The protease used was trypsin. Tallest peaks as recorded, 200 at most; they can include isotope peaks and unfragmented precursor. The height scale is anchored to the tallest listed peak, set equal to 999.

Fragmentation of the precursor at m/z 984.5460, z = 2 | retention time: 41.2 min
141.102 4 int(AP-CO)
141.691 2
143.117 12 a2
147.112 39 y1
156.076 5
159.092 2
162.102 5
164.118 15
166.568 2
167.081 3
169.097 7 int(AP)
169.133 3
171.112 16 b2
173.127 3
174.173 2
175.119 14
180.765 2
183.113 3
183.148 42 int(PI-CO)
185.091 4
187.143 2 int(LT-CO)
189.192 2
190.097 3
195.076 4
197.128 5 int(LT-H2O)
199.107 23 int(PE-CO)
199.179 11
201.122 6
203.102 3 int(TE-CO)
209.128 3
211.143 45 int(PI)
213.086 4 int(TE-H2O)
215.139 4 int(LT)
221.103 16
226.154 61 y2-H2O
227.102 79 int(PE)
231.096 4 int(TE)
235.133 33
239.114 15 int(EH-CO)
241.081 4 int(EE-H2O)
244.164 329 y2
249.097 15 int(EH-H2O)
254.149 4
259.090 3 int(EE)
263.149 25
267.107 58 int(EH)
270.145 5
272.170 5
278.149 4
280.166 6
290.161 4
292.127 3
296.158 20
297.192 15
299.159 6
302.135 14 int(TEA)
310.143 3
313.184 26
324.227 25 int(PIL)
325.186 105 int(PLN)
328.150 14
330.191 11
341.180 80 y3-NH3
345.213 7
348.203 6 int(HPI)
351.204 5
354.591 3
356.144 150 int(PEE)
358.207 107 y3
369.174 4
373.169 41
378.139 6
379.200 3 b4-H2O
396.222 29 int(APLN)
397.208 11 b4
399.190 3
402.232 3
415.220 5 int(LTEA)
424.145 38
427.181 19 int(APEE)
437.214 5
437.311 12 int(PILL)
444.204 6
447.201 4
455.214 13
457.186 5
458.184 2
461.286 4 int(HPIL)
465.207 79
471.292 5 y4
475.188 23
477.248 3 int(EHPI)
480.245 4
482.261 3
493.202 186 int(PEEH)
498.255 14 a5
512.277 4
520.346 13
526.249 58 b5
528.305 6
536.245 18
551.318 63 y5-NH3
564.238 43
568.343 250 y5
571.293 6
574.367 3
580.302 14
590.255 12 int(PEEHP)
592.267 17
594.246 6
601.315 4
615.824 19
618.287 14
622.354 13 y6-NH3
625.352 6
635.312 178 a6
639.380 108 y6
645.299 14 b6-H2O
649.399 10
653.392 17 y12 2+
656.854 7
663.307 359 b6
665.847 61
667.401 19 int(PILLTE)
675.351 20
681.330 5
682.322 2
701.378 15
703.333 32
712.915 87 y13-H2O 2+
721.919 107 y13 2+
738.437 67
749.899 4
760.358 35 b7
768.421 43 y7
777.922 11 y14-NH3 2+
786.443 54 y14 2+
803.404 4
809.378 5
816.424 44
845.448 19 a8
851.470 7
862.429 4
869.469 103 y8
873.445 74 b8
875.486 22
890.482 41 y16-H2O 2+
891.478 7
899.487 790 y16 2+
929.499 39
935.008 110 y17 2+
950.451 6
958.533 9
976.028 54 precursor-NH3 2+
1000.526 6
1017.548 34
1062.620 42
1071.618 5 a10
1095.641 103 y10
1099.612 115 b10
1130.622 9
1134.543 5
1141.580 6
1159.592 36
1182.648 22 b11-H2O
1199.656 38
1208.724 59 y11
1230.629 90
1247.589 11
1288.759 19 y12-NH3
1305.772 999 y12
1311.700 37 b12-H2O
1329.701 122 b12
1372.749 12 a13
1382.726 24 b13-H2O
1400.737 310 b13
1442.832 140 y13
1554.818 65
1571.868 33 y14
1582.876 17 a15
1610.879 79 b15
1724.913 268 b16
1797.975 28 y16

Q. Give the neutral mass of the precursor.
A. From (m/z − 1.00728) × 2 we get 1967.077 Da.

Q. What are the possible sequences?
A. VAPEEHPILLTEAPLNPK, 99%

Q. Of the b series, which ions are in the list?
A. b2, b4, b5, b6, b7, b8, b10, b12, b13, b15 and b16.

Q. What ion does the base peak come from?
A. The peak at m/z 1305.772 is y12: the last 12 residues (PILLTEAPLNPK), charge 1+.

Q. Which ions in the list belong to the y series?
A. y1, y2, y3, y4, y5, y6, y7, y8, y10, y11, y12, y13, y14, y16 and y17.

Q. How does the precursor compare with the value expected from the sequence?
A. Calculated m/z 984.5437 implies an error of +2.4 ppm.